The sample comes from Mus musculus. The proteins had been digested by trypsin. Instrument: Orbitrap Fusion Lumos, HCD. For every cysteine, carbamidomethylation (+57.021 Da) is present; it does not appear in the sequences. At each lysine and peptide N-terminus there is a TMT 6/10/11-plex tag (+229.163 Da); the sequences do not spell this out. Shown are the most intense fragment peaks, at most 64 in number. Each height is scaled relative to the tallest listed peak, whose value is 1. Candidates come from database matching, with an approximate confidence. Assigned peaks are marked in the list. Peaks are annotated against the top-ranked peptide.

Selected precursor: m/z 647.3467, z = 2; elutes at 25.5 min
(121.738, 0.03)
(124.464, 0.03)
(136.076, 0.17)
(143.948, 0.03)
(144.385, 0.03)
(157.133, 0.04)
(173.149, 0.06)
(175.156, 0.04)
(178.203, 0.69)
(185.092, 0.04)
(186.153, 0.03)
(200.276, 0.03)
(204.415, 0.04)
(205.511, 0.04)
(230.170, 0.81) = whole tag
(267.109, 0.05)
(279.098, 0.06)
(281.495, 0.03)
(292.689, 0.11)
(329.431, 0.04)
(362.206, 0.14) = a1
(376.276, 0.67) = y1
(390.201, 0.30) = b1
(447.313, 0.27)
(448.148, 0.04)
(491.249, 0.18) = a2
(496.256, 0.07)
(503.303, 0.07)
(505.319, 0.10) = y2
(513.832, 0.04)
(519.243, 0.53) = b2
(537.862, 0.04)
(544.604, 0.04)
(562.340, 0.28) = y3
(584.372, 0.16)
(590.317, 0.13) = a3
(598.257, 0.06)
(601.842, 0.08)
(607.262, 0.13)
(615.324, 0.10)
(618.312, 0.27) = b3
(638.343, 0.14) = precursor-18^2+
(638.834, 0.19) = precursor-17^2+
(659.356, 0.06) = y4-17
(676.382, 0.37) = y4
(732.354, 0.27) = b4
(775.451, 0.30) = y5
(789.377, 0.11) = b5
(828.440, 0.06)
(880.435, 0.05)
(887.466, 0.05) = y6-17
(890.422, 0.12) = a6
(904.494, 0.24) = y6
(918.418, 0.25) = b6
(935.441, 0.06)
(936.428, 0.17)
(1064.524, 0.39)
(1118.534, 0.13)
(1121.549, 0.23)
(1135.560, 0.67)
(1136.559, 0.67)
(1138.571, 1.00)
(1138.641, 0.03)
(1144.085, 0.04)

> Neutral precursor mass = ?
By the relation M = (m/z − 1.00728) × 2, M is 1292.679 Da.

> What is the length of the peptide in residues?
Residues: 7.

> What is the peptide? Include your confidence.
CEVNGEK
Estimated confidence: 99%

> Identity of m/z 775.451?
m/z 775.451 = y5; the last 5 residues (VNGEK), charge 1+.

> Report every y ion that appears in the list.
y1, y2, y3, y4, y5 and y6.